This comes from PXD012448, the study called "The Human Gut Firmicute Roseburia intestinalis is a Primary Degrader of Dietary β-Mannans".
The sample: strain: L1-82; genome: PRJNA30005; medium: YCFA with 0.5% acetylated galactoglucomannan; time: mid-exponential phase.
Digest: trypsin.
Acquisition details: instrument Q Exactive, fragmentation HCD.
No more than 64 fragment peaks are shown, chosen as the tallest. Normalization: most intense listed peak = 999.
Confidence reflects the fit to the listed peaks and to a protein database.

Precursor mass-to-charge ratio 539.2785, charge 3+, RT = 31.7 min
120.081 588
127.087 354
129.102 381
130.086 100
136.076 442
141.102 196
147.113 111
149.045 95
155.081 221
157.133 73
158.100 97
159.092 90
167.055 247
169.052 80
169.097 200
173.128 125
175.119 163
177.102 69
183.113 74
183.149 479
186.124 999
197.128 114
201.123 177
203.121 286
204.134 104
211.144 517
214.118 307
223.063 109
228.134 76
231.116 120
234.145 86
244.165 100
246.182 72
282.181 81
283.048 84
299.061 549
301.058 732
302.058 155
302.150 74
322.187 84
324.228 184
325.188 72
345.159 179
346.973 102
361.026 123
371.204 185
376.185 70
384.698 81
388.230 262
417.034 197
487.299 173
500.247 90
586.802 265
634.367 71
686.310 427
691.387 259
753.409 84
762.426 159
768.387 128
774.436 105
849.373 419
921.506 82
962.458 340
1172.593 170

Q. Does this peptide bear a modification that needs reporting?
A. None.

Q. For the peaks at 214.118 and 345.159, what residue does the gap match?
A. Peak-to-peak difference 131.041; matches methionine (M), residue mass 131.040.

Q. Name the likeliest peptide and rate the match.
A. NVMVPLLYGEEHSK (0.99)

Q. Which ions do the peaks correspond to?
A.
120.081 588 unknown
127.087 354 unknown
129.102 381 y1-H2O
130.086 100 y1-NH3
136.076 442 immonium Y
141.102 196 unknown
147.113 111 y1
149.045 95 unknown
155.081 221 unknown
157.133 73 unknown
158.100 97 unknown
159.092 90 unknown
167.055 247 unknown
169.052 80 unknown
169.097 200 unknown
173.128 125 unknown
175.119 163 unknown
177.102 69 y3-H2O(2+)
183.113 74 unknown
183.149 479 unknown
186.124 999 a2
197.128 114 unknown
201.123 177 unknown
203.121 286 unknown
204.134 104 unknown
211.144 517 unknown
214.118 307 b2
223.063 109 unknown
228.134 76 unknown
231.116 120 unknown
234.145 86 y2
244.165 100 unknown
246.182 72 unknown
282.181 81 unknown
283.048 84 unknown
299.061 549 unknown
301.058 732 unknown
302.058 155 unknown
302.150 74 unknown
322.187 84 unknown
324.228 184 int. PLL
325.188 72 unknown
345.159 179 b3
346.973 102 unknown
361.026 123 unknown
371.204 185 y3
376.185 70 unknown
384.698 81 unknown
388.230 262 unknown
417.034 197 unknown
487.299 173 unknown
500.247 90 y4
586.802 265 y10(2+)
634.367 71 unknown
686.310 427 y6
691.387 259 unknown
753.409 84 unknown
762.426 159 unknown
768.387 128 unknown
774.436 105 unknown
849.373 419 y7
921.506 82 unknown
962.458 340 y8
1172.593 170 y10

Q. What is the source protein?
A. ABC transporter ATP-binding protein YknY (yknY_4, A0AAQ2Z7F8), residues 108 to 121; the same sequence is also encoded elsewhere (other genes: 1).